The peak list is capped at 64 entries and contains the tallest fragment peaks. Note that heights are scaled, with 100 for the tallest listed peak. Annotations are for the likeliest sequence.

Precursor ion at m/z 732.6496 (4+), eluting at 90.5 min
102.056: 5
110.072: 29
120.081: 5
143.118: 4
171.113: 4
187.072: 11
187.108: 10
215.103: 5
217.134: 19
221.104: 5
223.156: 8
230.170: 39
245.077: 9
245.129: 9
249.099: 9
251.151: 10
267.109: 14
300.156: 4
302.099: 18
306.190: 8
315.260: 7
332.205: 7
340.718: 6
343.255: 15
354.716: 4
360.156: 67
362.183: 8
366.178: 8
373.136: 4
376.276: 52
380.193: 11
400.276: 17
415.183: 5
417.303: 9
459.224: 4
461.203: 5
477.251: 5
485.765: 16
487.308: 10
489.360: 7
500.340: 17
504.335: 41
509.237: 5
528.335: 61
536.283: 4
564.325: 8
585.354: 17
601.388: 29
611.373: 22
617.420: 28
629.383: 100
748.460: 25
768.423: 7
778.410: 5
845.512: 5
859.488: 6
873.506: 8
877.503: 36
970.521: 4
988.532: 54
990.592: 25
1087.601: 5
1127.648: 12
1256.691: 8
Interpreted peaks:
629.383  b4
360.156  internal PFD
528.335  b3
988.532  b7
376.276  y1
504.335  y2
230.170  whole tag
877.503  y5
110.072  immonium H
601.388  a4
617.420  y3
748.460  y4
990.592  y6
611.373  b4-H2O
217.134  internal PF-CO
302.099  internal DEG
400.276  b2
500.340  a3
343.255  b1
267.109  internal EH
1127.648  y7
380.193  internal EHL
187.072  internal AD
187.108  internal DV-CO
487.308  y2-NH3
251.151  internal HL
249.099  internal EH-H2O
245.129  internal PF
245.077  internal DE
223.156  internal HL-CO
362.183  internal EHL-H2O
564.325  y7++
873.506  b6
1256.691  y8
366.178  internal VEH
315.260  a1
859.488  y5-H2O
415.183  internal VADE
120.081  immonium F
461.203  internal TPFD
845.512  a6
102.056  immonium E
1087.601  b8
215.103  internal DV
509.237  internal EHLE
459.224  internal PFDV
373.136  internal ADEG
143.118  internal VA-CO
300.156  internal EGL
970.521  y15++
171.113  internal VA
ID: [TMT6plex]-LGQTPFDVADEGLVEHLEMLQK[TMT6plex]
Confidence in the match: 0.99
Also possible: none
Modified residues: a TMT 6/10/11-plex tag on the N-terminus and a TMT 6/10/11-plex tag on K22
Molecular formula: C125[13C]8H213N29[15N]2O40S
Share of listed intensity explained: 90%
Bonds covered: 15 of 21
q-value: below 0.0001
Protein match: Protein phosphatase 1 regulatory subunit 12B (Ppp1r12b, Q8BG95)
Organism: Mus musculus

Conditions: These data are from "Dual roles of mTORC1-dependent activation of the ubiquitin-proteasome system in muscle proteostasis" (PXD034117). Sampled organism(s): Mus musculus. Sample conditions: material: skeletal muscle. Enzymatic digestion was performed using trypsin. Acquisition was done on Q Exactive HF.